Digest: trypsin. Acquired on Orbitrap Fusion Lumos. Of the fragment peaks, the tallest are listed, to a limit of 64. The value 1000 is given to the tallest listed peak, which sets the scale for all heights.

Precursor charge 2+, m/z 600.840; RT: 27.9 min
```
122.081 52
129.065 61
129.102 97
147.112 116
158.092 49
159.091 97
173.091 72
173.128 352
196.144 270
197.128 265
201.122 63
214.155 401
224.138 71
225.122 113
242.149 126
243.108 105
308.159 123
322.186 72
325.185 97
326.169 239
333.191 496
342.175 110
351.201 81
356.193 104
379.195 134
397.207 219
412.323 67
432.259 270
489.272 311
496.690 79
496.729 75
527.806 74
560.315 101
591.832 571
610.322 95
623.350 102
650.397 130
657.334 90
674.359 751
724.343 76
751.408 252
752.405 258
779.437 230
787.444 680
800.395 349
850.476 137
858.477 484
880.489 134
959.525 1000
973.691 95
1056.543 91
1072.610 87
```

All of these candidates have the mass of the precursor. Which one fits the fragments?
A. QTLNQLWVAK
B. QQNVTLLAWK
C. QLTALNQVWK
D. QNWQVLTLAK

C

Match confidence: 0.99
Peak identities:
  959.525 y8
  674.359 y5
  787.444 y6
  591.832 precursor-H2O++
  333.191 y2
  858.477 y7
  214.155 a2
  432.259 y3
  751.408 b7-H2O
  326.169 b3-NH3
  397.207 b4-NH3
  850.476 b8-H2O
  242.149 b2
  147.112 y1
  225.122 b2-NH3
  342.175 internal-NQV
  243.108 internal-NQ
  356.193 internal-LNQ
  623.350 b6-H2O
  560.315 y4
  325.185 b3-H2O
  159.091 imm(W)
  129.102 y1-H2O
  657.334 y5-NH3
  1072.610 y9
  527.806 y9-H2O++
  173.091 internal-TA
  224.138 b2-H2O